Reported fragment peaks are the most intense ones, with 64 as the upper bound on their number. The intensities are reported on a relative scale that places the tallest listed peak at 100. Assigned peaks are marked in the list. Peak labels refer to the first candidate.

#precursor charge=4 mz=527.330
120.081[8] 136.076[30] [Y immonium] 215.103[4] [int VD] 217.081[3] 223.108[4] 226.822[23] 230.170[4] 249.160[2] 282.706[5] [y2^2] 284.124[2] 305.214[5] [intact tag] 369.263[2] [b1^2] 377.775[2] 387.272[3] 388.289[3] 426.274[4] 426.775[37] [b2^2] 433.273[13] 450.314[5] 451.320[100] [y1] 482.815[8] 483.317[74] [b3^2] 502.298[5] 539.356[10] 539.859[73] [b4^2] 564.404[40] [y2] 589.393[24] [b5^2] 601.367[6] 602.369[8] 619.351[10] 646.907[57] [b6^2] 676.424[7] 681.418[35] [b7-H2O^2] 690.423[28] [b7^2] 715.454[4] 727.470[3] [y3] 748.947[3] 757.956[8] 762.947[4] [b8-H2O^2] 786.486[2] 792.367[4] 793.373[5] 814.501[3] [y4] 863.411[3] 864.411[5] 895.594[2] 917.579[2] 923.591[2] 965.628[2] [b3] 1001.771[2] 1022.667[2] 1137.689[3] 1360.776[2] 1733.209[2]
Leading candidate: (tmtpro)-K(tmtpro)DLIVDSYIK(tmtpro), 99%
Intensity explained: 74%
Backbone bonds with an ion: 9 of 9
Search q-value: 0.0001
Measured neutral mass: 2105.291 Da
Order not shown by the fragments: none
Likely co-fragmented peptide: (tmtpro)-NEDEALVDVLR (3+, m/z 526.29): 387.272 y3 | 502.298 y4 | 601.367 y5 | 792.367 b4 | 863.411 b5

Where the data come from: The protease here was trypsin. Mass spectrometer used: Orbitrap Fusion Lumos.